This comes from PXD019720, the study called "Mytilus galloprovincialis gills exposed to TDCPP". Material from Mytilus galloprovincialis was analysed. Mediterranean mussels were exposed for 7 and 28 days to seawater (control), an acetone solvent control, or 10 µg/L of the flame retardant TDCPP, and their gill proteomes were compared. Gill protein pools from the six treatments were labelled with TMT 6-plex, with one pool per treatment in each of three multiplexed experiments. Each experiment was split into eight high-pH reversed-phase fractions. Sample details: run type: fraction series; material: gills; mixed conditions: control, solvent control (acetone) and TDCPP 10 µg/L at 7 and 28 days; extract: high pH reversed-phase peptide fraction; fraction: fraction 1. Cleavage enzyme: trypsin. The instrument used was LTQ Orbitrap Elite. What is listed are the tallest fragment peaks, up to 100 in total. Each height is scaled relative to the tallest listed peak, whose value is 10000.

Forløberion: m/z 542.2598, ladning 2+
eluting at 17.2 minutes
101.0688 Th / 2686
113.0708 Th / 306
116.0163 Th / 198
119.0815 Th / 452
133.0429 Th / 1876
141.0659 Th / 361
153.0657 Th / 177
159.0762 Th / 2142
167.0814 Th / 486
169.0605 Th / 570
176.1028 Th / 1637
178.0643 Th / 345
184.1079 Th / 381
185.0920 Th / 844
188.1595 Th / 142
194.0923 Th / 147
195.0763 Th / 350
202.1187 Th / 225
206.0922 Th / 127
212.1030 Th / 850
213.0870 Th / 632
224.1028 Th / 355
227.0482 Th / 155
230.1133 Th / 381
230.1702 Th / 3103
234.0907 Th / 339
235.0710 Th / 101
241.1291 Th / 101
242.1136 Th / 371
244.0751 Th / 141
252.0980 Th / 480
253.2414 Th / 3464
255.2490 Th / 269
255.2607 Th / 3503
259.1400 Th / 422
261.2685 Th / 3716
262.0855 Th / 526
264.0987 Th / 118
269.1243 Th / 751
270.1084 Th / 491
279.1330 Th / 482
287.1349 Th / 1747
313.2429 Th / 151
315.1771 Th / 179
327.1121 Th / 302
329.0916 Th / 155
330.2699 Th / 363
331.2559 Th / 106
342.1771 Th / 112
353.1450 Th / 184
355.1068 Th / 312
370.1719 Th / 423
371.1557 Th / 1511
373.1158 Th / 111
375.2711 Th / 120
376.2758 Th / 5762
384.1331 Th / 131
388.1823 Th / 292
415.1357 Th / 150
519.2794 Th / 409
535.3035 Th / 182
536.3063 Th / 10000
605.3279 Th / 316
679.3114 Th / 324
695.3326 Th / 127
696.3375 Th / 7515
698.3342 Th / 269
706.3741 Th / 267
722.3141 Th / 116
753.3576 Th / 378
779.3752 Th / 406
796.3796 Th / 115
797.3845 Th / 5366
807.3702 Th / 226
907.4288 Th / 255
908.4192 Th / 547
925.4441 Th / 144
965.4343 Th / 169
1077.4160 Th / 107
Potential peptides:
- TGQTC[Carbamidomethyl]C[Carbamidomethyl]K[TMT6plex] (prob. 99%)
Formula: C39[13C]4H75N12[15N]O15S2 | Monoisotopic mass: 1082.5052 Da | Matched intensity: 63% | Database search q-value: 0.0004 | Stretches of unproven order: T1-G2
Matched peaks:
  133.0429 imm. C(cam)
  141.0659 b(2)-H2O
  159.0762 b(2)
  202.1187 int(QT-CO)
  212.1030 int(QT-H2O)
  230.1133 int(QT)
  230.1702 whole tag
  234.0907 int(TC[Carbamidomethyl]-CO)
  244.0751 int(TC[Carbamidomethyl]-H2O)
  259.1400 a(3)
  262.0855 int(TC[Carbamidomethyl])
  269.1243 b(3)-H2O
  270.1084 b(3)-NH3
  287.1349 b(3)
  370.1719 b(4)-H2O
  371.1557 b(4)-NH3
  376.2758 y(1)
  388.1823 b(4)
  519.2794 y(2)-NH3
  536.3063 y(2)
  679.3114 y(3)-NH3
  696.3375 y(3)
  779.3752 y(4)-H2O
  797.3845 y(4)
  907.4288 y(5)-H2O
  908.4192 y(5)-NH3
  925.4441 y(5)
  965.4343 y(6)-NH3